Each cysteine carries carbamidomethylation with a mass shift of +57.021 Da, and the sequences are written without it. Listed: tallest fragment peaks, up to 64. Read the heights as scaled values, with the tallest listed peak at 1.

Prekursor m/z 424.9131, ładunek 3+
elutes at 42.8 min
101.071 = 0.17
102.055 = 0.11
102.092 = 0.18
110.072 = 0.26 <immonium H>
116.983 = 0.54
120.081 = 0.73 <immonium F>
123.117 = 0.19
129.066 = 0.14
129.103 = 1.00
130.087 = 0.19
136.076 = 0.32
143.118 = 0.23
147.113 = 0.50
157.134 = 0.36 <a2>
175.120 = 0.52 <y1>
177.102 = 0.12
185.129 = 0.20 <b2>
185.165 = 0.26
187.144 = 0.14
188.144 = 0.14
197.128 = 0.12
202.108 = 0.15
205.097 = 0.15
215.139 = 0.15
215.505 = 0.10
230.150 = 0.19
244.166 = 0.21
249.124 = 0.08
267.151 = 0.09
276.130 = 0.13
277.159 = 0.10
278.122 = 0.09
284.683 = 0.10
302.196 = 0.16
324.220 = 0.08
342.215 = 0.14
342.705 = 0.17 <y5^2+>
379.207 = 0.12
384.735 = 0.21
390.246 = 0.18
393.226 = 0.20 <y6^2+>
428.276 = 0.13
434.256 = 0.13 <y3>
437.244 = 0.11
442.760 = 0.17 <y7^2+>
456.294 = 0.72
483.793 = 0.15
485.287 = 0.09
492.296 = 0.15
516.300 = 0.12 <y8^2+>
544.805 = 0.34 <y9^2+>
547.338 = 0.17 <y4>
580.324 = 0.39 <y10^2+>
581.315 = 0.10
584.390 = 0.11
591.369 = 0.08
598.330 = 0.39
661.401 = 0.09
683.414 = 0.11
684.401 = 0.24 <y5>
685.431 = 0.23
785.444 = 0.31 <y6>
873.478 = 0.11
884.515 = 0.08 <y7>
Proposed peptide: IAGFVTHLMKR (confidence 0.99)
Bonds covered: 9 of 10
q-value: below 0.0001
Protein match: 40S ribosomal protein S17 (Esi_0035_0049, D7FYT5)
Residues: 49-59
Protein's organism: Ectocarpus siliculosus
Observed mass: 1271.717 Da
Order taken from the database: M9-K10

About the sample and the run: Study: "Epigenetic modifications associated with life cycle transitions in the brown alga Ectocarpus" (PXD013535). Material from Ectocarpus siliculosus was analysed. Recorded for this sample: strain: Ec32; material: histones from isolated nuclei; extract: acid-extracted histones, SDS-PAGE gel band, protease digest. Proteins were proteolysed with trypsin. Which instrument and fragmentation? Q Exactive HF-X and HCD.